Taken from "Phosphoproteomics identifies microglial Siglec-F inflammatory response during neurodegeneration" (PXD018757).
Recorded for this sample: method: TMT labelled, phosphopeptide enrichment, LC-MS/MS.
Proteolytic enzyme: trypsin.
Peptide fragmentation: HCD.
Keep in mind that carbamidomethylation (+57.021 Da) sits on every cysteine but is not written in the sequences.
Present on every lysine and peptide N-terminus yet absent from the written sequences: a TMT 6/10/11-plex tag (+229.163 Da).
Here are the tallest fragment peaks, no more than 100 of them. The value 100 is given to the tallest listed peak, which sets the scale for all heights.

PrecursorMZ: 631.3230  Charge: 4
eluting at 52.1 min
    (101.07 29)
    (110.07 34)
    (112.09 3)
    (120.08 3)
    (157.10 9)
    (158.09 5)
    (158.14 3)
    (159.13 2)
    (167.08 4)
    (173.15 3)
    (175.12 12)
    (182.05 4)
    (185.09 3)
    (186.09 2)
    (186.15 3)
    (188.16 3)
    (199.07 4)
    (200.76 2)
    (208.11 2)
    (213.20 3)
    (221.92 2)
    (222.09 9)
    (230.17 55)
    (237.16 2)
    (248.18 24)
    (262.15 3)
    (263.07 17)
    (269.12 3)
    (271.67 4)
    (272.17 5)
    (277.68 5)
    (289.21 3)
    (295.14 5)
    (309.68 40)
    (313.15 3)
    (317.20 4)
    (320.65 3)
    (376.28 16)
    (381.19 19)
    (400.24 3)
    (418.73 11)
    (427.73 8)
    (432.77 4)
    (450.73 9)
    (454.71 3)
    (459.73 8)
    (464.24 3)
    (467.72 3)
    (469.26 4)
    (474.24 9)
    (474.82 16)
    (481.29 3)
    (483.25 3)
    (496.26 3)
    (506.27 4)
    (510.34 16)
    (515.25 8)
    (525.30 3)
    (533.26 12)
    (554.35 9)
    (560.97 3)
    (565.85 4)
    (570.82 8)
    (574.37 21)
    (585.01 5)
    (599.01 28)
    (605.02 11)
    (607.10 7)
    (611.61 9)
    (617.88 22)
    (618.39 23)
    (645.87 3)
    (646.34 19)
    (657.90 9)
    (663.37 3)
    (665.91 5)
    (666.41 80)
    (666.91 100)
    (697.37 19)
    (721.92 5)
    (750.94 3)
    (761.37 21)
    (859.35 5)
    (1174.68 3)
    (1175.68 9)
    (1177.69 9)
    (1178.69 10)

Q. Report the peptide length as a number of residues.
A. Residues: 16.

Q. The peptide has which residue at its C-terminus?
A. Lysine, symbol K.

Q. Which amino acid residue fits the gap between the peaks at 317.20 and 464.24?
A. Delta = 147.04; match: methionine (M) with oxidation (residue mass 147.04).

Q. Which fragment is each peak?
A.
y1 +K: 376.28
y4²⁺ +NTK: 474.82
y5²⁺ +A: 510.34
y6²⁺ +Q: 574.37
y7²⁺ +S: 617.88
y8²⁺ +P: 666.41
b1 +S: 317.20
b2 +M(ox): 464.24
b5 +S(ph)LD: 859.35
y6-NH3²⁺: 565.85
y8-NH3²⁺: 657.90
y9-NH3²⁺: 721.92
b2-CH4SO: 400.24
b3-H3PO4: 533.26
b4-H3PO4: 646.34
b5-H3PO4: 761.37
a1: 289.21
int(QPS-H2O): 295.14
int(QPS): 313.15
imm Q: 101.07
whole tag: 230.17
y7²⁺ iso1: 618.39
y8²⁺ iso1: 666.91

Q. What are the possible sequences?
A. SM(ox)S(ph)LDM(ox)GQPSQANTKK, 98%

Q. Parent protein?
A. Neurofibromin (Nf1, Q04690), residues 2523 to 2538.

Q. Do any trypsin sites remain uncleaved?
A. 1 altogether: after K15.

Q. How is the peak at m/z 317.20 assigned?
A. The peak at m/z 317.20 comes from b1, that is, the first residue (S), charge 1+.

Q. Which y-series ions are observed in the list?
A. y1, y4, y5, y6, y7 and y8.